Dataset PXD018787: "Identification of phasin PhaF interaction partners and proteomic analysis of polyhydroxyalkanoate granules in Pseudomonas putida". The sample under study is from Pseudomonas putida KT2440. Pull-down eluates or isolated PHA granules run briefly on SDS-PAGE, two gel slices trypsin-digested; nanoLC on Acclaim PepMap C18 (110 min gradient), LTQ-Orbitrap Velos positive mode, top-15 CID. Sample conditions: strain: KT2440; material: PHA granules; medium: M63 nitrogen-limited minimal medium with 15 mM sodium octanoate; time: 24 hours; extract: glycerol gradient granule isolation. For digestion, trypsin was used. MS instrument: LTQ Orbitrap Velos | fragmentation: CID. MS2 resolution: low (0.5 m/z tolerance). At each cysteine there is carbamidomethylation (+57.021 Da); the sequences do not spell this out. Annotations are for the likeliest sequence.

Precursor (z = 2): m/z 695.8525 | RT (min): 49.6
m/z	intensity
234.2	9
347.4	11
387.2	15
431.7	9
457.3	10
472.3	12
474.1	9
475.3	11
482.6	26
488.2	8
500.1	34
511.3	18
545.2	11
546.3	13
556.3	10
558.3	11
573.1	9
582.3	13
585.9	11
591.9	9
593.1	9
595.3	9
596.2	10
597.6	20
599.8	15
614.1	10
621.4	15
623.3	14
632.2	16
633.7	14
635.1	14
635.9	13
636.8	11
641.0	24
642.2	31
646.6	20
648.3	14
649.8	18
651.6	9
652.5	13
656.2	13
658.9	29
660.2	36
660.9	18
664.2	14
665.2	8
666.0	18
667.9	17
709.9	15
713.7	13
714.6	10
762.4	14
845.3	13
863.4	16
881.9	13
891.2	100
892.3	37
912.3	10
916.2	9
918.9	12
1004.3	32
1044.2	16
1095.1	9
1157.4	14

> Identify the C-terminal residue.
K (lysine).

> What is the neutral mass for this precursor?
Neutral mass: 1389.690 Da; formula: (m/z − 1.00728) × 2.

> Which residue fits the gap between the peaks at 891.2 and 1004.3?
The residue mass of leucine or isoleucine (L/I) is 113.1, which matches the gap of 113.1.

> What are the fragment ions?
891.2 -> y8, 1004.3 -> y9, 660.2 -> y12 2+, 500.1 -> b5, 845.3 -> b8, 916.2 -> b9, 1044.2 -> b10, 1157.4 -> b11, 892.3 -> y8 isotope

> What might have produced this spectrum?
1. ASDLLEDTAQLSK (99%)

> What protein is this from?
Acyl-coenzyme A dehydrogenase (fadE, Q88LN6), residues 737 to 749.

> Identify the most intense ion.
The peak at m/z 891.2 comes from y8, that is, the last 8 residues (EDTAQLSK), charge 1+.

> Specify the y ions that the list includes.
y8, y9 and y12.

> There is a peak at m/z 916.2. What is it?
m/z 916.2 is assigned as b9, that is, the first 9 residues (ASDLLEDTA), charge 1+.